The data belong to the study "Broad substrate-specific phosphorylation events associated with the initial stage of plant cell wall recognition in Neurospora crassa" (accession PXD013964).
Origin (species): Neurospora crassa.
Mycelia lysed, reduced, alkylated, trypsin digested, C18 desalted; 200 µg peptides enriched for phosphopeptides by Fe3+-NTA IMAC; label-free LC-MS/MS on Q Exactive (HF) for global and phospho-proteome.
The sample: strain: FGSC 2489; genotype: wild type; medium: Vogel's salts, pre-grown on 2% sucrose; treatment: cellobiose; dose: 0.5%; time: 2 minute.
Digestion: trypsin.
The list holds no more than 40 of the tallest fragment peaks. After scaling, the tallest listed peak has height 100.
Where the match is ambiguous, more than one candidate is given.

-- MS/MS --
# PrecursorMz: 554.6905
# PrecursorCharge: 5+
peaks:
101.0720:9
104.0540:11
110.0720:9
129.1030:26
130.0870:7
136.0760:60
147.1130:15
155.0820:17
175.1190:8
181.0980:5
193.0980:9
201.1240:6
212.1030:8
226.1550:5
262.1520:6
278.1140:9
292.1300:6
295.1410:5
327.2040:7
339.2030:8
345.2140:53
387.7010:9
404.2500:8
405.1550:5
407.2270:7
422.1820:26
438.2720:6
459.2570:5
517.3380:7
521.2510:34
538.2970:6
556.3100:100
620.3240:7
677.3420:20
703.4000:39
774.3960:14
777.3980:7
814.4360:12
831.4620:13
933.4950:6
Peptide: KFHAAQKEEKPLQVETMPGVVC[+57.0215]SR (90%)
Elemental formula: C120H197N35O36S2
Error: +2.1 ppm
Share of listed intensity explained: 28%
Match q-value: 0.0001
Protein: Histidine biosynthesis trifunctional protein (his-3, P07685)
Residues: 525-548
Species: Neurospora crassa
Measured neutral mass: 2768.416 Da
Identified fragments:
175.1190  y1
262.1520  y2
422.1820  y3
521.2510  y4
620.3240  y5
677.3420  y6
774.3960  y7
387.7010  y7^2+
405.1550  y3-NH3
339.2030  internal-PLQ
438.2720  internal-PLQV
101.0720  imm. Q
104.0540  imm. M
110.0720  imm. H